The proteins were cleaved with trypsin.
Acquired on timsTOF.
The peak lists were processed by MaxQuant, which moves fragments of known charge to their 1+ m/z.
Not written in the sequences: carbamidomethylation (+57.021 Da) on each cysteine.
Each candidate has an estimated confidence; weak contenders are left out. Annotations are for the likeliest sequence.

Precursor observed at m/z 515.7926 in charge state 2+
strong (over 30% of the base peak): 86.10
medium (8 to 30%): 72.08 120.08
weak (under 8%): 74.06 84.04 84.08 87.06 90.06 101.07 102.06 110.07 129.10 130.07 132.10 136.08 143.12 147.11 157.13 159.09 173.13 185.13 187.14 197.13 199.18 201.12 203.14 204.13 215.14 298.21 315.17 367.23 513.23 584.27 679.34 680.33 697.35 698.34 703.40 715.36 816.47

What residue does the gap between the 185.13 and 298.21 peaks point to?
The difference is 113.08, which corresponds to leucine or isoleucine (L/I), residue mass 113.08.

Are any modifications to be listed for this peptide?
No, none.

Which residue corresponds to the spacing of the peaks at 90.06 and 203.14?
Taking the difference yields 113.08, in agreement with leucine or isoleucine (L/I), residue mass 113.08.

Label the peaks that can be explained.
y1 +A (90.06); y2 +I (203.14); b2 +IA (185.13); b3 +L (298.21); b7 (715.36); b7-H2O (697.35); b7-NH3 (698.34); a2 (157.13); internal-SL-CO (173.13); internal-LT-CO (187.14); internal-LT-H2O (197.13); internal-SL (201.12); internal-LT (215.14); internal-NSL (315.17); Imm-T (74.06); Imm-L/I (86.10); Imm-N (87.06)

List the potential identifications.
IALTDNSLIA (0.99)